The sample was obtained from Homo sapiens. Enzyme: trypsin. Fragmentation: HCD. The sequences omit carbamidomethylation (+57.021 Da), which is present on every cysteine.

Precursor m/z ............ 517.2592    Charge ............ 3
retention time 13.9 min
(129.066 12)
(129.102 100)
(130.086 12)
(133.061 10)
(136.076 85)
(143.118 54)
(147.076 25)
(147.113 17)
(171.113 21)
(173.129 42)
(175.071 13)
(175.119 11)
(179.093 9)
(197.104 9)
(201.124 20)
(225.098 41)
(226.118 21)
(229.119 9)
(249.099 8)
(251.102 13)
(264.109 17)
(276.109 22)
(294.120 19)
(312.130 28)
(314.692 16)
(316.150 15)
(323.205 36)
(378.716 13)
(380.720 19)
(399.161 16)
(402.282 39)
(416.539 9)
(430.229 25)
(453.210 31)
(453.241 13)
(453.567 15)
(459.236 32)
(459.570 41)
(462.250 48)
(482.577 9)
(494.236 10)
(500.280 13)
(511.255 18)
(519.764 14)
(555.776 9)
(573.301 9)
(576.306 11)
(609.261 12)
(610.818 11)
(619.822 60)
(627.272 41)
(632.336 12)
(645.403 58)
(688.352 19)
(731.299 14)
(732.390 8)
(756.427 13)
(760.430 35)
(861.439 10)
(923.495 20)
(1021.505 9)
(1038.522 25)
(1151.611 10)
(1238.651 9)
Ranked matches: {"SSHSLDYDKDRVK": 0.99}
PTMs: none
Source protein: Protein TASOR (TASOR, Q9UK61)
Protein positions: 670-682
Organism: Homo sapiens
Neutral mass: 1548.756 Da
Annotated peaks:
mz,ion
129.102,y(1)-18
130.086,y(1)-17
136.076,imm(Y)
147.076,a(2)
147.113,y(1)
173.129,internal-SL-28
175.071,b(2)
197.104,internal-SH-28
201.124,internal-SL
225.098,internal-SH
229.119,internal-LD
294.120,b(3)-18
312.130,b(3)
314.692,y(5)-17^2
316.150,internal-SLD
323.205,y(5)^2
380.720,y(6)^2
399.161,b(4)
402.282,y(3)
453.210,internal-HSLD
453.241,y(7)-18^2
459.236,y(11)^3
459.570,y(11)^3 iso1
462.250,y(7)^2
494.236,b(5)-18
500.280,y(4)-17
511.255,parent-18^3
519.764,y(8)^2
576.306,y(9)^2
609.261,b(6)-18
610.818,y(10)-18^2
619.822,y(10)^2
627.272,b(6)
645.403,y(5)
688.352,y(11)^2
760.430,y(6)
923.495,y(7)
1038.522,y(8)
1151.611,y(9)